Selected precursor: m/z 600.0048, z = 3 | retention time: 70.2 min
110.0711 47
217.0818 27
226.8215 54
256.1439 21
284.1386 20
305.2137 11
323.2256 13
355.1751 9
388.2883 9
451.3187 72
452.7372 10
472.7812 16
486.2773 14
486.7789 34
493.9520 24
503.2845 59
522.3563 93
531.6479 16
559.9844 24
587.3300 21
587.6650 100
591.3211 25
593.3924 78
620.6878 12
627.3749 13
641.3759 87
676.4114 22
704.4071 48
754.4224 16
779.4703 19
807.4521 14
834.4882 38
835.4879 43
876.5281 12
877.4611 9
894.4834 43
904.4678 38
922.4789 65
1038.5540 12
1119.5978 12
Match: RYLGTIMSPWAAK[TMTpro] (very strong, 99%)
Mods: a TMTpro tag on K13
Precursor error: -0.4 ppm
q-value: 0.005
Measured neutral mass: 1796.993 Da
Residues whose order the peaks leave open: R1-T5, M7-S8
Peak annotations:
110.0711 47 unknown
217.0818 27 unknown
226.8215 54 unknown
256.1439 21 unknown
284.1386 20 unknown
305.2137 11 whole tag
323.2256 13 unknown
355.1751 9 PWA internal
388.2883 9 unknown
451.3187 72 y1
452.7372 10 b8-18^2
472.7812 16 unknown
486.2773 14 unknown
486.7789 34 unknown
493.9520 24 unknown
503.2845 59 unknown
522.3563 93 y2
531.6479 16 unknown
559.9844 24 unknown
587.3300 21 unknown
587.6650 100 unknown
591.3211 25 b5
593.3924 78 y3
620.6878 12 unknown
627.3749 13 unknown
641.3759 87 unknown
676.4114 22 a6
704.4071 48 b6
754.4224 16 unknown
779.4703 19 y4
807.4521 14 unknown
834.4882 38 unknown
835.4879 43 unknown
876.5281 12 y5
877.4611 9 unknown
894.4834 43 a8
904.4678 38 b8-18
922.4789 65 b8
1038.5540 12 unknown
1119.5978 12 unknown

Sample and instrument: Proteolytic enzyme: trypsin. Data were collected on Orbitrap Fusion Lumos.